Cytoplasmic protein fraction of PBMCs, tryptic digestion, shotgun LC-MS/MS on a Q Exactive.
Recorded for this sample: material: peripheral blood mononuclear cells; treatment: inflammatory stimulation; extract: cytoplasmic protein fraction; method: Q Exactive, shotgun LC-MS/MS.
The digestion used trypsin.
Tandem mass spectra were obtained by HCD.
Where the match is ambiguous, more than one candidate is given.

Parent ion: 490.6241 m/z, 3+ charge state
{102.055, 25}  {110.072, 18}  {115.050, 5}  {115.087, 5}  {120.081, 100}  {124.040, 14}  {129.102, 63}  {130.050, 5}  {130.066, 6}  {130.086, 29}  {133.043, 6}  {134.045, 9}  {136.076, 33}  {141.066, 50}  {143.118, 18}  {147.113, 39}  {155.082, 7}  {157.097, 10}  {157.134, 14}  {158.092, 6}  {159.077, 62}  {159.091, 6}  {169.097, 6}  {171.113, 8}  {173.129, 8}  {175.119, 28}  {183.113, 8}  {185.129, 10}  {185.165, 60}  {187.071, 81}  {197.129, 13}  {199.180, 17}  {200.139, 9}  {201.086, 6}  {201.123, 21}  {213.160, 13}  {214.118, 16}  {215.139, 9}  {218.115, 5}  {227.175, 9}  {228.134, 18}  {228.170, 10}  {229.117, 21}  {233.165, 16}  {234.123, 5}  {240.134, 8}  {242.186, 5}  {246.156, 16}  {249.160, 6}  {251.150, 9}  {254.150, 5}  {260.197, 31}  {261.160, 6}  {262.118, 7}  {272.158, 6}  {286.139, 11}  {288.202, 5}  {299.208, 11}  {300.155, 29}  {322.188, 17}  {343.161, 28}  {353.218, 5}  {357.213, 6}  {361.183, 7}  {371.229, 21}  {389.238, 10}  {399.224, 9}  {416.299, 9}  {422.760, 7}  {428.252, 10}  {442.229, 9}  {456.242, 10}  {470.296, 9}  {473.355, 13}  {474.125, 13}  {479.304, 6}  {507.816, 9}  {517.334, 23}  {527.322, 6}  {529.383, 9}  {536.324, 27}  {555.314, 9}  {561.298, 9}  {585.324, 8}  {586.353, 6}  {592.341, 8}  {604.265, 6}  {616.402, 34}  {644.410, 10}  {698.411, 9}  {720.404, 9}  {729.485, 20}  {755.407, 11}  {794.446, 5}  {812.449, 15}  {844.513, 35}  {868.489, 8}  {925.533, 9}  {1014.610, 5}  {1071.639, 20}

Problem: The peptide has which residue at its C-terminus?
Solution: The residue is lysine (K).

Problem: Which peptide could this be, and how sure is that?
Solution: GELVGGLDIVKELK 99%

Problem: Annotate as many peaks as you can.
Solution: imm E at 102.055, y1-18 at 129.102, y1-17 at 130.086, y1 at 147.113, a2 at 159.077, b2 at 187.071, int(VGG) at 214.118, int(GGL) at 228.134, y2-18 at 242.186, y2 at 260.197, a3 at 272.158, int(GLD) at 286.139, b3 at 300.155, int(GGLD) at 343.161, int(VKE) at 357.213, y3-18 at 371.229, y3 at 389.238, b4 at 399.224, y7^2 at 422.760, a5 at 428.252, b5 at 456.242, y8-18^2 at 470.296, y8^2 at 479.304, y9^2 at 507.816, y4 at 517.334, y10-18^2 at 527.322, y10^2 at 536.324, y5 at 616.402, y13-17^2 at 698.411, y6 at 729.485, y7 at 844.513, y9 at 1014.610, y10 at 1071.639